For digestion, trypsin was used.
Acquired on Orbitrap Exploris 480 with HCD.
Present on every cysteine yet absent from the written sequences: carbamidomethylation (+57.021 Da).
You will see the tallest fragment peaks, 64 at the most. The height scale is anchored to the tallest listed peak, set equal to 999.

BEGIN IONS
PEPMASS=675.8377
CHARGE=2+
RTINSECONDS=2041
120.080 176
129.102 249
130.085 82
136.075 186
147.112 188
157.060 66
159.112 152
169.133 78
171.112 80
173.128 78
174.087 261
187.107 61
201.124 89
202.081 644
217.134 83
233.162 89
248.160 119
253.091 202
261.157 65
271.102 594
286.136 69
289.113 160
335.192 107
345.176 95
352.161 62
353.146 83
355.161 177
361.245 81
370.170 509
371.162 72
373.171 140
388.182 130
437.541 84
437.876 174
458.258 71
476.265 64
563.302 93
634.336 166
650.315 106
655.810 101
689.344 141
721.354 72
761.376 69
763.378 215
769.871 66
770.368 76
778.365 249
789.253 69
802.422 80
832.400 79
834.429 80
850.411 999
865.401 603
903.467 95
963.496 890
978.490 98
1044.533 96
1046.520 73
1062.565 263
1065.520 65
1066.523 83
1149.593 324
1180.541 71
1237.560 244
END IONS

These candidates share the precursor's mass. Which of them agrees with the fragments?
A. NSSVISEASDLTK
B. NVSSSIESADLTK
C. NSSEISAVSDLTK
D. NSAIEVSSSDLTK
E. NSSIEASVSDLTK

A, namely NSSVISEASDLTK.

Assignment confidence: very strong
Interpreted peaks:
| m/z | ion |
|---|---|
| 129.10 | y1-H2O+ |
| 130.09 | y1-NH3+ |
| 147.11 | y1+ |
| 159.11 | internal SV-CO |
| 173.13 | internal IS-CO |
| 174.09 | a2+ |
| 187.11 | internal SV |
| 201.12 | internal IS |
| 202.08 | b2+ |
| 248.16 | y2+ |
| 271.10 | b3-H2O+ |
| 289.11 | b3+ |
| 361.25 | y3+ |
| 370.17 | b4-H2O+ |
| 388.18 | b4+ |
| 458.26 | y4-H2O+ |
| 476.27 | y4+ |
| 563.30 | y5+ |
| 634.34 | y6+ |
| 763.38 | y7+ |
| 770.37 | b8-H2O+ |
| 832.40 | y8-H2O+ |
| 850.41 | y8+ |
| 963.50 | y9+ |
| 1062.57 | y10+ |
| 1149.59 | y11+ |